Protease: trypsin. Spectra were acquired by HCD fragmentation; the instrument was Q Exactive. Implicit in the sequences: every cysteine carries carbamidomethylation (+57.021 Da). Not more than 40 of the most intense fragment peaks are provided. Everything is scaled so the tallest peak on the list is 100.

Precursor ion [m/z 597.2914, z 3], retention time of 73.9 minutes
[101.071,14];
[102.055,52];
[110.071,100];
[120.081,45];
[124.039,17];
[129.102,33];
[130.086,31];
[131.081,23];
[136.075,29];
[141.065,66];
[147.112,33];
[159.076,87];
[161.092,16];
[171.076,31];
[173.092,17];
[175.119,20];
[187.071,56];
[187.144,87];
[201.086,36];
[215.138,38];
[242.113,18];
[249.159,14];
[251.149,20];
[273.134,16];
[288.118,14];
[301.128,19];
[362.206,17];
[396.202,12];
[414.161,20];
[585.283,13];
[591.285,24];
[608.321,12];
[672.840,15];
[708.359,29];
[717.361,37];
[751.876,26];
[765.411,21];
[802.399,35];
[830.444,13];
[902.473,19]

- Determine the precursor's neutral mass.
  1788.852 Da, obtained as 3 × (m/z − 1.00728).

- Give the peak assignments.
  102.06 -> immonium E | 110.07 -> immonium H | 129.10 -> y1-H2O | 130.09 -> y1-NH3 | 136.08 -> immonium Y | 147.11 -> y1 | 159.08 -> a2 | 173.09 -> internal-AE-CO | 187.07 -> b2 | 201.09 -> internal-AE | 251.15 -> internal-LH | 273.13 -> internal-HY-CO | 288.12 -> b3 | 301.13 -> internal-HY | 591.29 -> p-H2O 3+ | 608.32 -> y10 2+ | 672.84 -> y11 2+ | 708.36 -> y12 2+ | 751.88 -> y13 2+ | 765.41 -> y6 | 802.40 -> y14 2+ | 902.47 -> y7

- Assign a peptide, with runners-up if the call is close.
  - GETSAEAELHYLENVK (99%)

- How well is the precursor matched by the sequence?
  From the calculated m/z, 597.2916, an error of -0.4 ppm follows.

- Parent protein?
  Moesin/ezrin/radixin homolog 1 (Bma-frm-1, A0A4E9FQZ8), residues 186 to 201; the same sequence is also encoded elsewhere (other genes: 2).